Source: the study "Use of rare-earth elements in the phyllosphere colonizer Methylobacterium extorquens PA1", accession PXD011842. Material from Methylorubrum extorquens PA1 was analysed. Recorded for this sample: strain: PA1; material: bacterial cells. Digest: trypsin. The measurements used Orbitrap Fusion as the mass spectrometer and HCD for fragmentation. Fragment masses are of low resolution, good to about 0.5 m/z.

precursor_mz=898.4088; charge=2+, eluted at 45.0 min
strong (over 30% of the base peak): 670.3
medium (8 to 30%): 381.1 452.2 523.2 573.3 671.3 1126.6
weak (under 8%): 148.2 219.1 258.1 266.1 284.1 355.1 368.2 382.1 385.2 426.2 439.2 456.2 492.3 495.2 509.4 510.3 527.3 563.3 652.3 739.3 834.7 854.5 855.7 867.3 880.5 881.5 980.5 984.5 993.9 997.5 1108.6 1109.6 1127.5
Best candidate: QQQAANDQIEPPADAAE (99%)
Modifications: none
Mass error: +0.6 ppm
Explained intensity: 65%
Bonds covered: 8 of 16
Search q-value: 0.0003
Protein: DNA-directed RNA polymerase subunit beta (rpoB, A9W8N8)
Protein's organism: Methylorubrum extorquens
Precursor neutral mass: 1794.803 Da
Stretches of unproven order: N6-I9, P12-A15
Labelled peaks: 148.2 y1, 219.1 y2, 368.2 b3-NH3, 385.2 b3, 439.2 b4-NH3, 456.2 b4, 510.3 b5-NH3, 527.3 b5, 573.3 y6, 652.3 y7-H2O, 670.3 y7, 671.3 y7 iso1, 739.3 b7-NH3, 867.3 b8-NH3, 980.5 b9-NH3, 997.5 b9, 1108.6 b10-H2O, 1126.6 b10, 1127.5 b10 iso1